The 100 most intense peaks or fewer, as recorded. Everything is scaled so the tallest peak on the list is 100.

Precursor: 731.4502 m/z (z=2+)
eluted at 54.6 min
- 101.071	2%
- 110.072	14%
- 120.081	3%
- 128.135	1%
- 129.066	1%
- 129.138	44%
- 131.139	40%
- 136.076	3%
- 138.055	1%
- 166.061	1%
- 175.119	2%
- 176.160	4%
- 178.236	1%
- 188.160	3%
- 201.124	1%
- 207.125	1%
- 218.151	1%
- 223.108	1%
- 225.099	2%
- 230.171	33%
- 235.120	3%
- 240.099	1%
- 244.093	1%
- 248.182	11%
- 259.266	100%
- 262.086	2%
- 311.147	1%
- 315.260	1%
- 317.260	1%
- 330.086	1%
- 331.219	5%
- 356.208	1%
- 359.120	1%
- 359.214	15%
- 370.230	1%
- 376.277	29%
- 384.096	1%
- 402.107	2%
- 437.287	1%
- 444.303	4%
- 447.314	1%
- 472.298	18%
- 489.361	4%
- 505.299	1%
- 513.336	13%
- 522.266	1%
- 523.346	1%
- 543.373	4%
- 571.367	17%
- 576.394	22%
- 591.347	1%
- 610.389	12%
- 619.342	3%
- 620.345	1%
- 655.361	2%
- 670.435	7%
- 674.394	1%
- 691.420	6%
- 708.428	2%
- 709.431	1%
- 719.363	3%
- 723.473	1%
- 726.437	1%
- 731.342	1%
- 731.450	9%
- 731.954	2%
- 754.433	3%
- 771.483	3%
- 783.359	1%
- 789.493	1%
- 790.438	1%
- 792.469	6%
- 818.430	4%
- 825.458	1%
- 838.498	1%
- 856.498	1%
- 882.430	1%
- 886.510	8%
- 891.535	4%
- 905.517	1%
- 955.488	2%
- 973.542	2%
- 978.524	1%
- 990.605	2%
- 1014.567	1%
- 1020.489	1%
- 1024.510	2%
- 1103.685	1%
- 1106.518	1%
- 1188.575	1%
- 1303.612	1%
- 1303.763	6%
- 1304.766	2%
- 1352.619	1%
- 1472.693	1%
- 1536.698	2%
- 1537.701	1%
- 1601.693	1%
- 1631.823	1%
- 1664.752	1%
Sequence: [+229.1629]-ELVVTN[+0.9840]SIK[+229.1629]
Confidence in the match: 0.99
Alternatives: none in contention
PTMs: a TMT 6/10/11-plex tag on the N-terminus, deamidation on N6 and a TMT 6/10/11-plex tag on K9
Calculated mass: 1460.8856 Da
Precursor error: +0.2 ppm
Intensity explained: 52%
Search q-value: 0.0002
Organism: Bacillus subtilis
Stretches of unproven order: none
Peaks accounted for:
128.135: reporter
129.138: reporter
131.139: reporter
230.171: cleaved tag
331.219: a1+
359.214: b1+
376.277: y1+
444.303: a2+
472.298: b2+
489.361: y2+
543.373: a3+
571.367: b3+
576.394: y3+
670.435: b4+
674.394: y4-NH3+
691.420: y4+
731.450: p++
731.954: p++ iso1
771.483: b5+
792.469: y5+
886.510: b6+
891.535: y6+
973.542: b7+
990.605: y7+
1103.685: y8+

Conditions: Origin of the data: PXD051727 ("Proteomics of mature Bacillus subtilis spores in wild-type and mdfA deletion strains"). Taxon: Bacillus subtilis PY79. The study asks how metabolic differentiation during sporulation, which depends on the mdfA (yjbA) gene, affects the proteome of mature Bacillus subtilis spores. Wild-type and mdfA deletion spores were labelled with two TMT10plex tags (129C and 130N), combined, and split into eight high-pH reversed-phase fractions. The sample: strain: PY79; material: mature spores; extract: high pH reversed-phase peptide fraction; fraction: 4. The digesting enzyme was trypsin. Data were collected on Orbitrap Fusion.